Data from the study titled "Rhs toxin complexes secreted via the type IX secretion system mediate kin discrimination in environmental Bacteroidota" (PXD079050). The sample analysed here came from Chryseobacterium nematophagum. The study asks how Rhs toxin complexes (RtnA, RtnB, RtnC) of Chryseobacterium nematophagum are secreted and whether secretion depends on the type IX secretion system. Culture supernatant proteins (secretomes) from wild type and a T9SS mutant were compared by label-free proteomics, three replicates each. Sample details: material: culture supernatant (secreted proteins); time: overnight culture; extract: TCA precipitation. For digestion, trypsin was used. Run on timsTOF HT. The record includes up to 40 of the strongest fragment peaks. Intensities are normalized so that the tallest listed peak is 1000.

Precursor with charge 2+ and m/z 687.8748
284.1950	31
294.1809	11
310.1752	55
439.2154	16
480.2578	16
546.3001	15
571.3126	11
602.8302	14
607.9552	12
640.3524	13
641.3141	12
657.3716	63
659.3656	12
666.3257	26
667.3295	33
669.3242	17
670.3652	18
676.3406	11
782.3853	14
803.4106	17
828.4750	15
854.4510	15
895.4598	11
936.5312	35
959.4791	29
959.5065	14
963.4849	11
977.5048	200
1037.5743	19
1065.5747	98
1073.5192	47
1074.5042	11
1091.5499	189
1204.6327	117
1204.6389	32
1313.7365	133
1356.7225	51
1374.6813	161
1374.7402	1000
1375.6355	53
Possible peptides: {"GILNPGRVEEYK": "secure"}
Modifications: none; Formula: C61H99N17O19; Monoisotopic mass: 1373.7303 Da; Neutral mass: 1373.735 Da; Order not fixed by the main ion series: P5-R7, V8-E9, Y11-K12
Fragment annotation:
284.1950	31 (b3)
294.1809	11 (?)
310.1752	55 (y2)
439.2154	16 (y3)
480.2578	16 (y8-H2O++)
546.3001	15 (?)
571.3126	11 (?)
602.8302	14 (y10++)
607.9552	12 (?)
640.3524	13 (?)
641.3141	12 (?)
657.3716	63 (?)
659.3656	12 (y11++)
666.3257	26 (?)
667.3295	33 (y5)
669.3242	17 (?)
670.3652	18 (?)
676.3406	11 (?)
782.3853	14 (?)
803.4106	17 (?)
828.4750	15 (?)
854.4510	15 (?)
895.4598	11 (?)
936.5312	35 (b9)
959.4791	29 (?)
959.5065	14 (y8-H2O)
963.4849	11 (?)
977.5048	200 (y8)
1037.5743	19 (a10)
1065.5747	98 (b10)
1073.5192	47 (y9-H2O)
1074.5042	11 (y9-NH3)
1091.5499	189 (y9)
1204.6327	117 (y10)
1204.6389	32 (?)
1313.7365	133 (?)
1356.7225	51 (?)
1374.6813	161 (?)
1374.7402	1000 (precursor)
1375.6355	53 (?)